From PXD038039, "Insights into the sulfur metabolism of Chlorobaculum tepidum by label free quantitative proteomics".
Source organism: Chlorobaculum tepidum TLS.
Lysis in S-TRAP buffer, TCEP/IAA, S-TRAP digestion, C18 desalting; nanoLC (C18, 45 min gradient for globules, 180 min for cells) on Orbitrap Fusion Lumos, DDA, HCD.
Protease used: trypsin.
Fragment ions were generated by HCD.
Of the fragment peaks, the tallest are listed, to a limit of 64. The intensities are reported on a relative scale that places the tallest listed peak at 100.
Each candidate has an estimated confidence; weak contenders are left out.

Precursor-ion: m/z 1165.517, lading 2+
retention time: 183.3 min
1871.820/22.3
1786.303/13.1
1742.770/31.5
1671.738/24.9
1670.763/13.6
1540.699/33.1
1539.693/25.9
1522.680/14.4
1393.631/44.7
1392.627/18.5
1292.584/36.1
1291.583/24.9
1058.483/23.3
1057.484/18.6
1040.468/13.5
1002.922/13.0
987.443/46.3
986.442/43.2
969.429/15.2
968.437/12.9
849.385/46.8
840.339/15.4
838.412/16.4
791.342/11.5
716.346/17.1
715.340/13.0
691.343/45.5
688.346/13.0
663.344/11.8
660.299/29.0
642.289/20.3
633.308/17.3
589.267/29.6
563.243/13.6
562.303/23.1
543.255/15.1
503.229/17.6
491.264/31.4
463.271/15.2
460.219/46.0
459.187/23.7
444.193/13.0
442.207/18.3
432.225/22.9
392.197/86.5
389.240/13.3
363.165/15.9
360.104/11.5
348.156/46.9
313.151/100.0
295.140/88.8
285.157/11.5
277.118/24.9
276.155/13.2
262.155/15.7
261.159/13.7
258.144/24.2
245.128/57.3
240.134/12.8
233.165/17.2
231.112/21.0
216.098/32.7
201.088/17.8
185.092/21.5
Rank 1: PSQFEAMFTSFAHTDEDLEK (confidence 98%)
PTMs: none; Formula: C103H148N24O36S; Theoretical neutral mass: 2329.0209 Da; Bond coverage: 14 of 19; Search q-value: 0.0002; Taxon: Chlorobaculum tepidum; Termini: one end was not made by the enzyme; Order not shown by the fragments: P1-S2, S10-F11, T14-D15, E16-D17, E19-K20
Matched peaks: {"b3": 313.151, "b3-H2O": 295.140, "int FEA": 348.156, "y7": 849.385, "y8 isotope": 987.443, "b4": 460.219, "y8": 986.442, "y11 isotope": 1292.584, "y13 isotope": 1540.699, "int SQ": 216.098, "b5": 589.267, "b6": 660.299, "y13": 1539.693, "y11": 1291.583, "int FE": 277.118, "y2-H2O": 258.144, "y9 isotope": 1058.483, "a4": 432.225, "b2": 185.092, "b6-H2O": 642.289, "y9": 1057.484, "y12": 1392.627, "b4-H2O": 442.207, "int EA": 201.088, "y5": 633.308, "int SQF": 363.165, "y13-NH3": 1522.680, "y3": 389.240, "y2": 276.155, "y8-H2O": 968.437, "a3": 285.157, "b7": 791.342, "int DED": 360.104}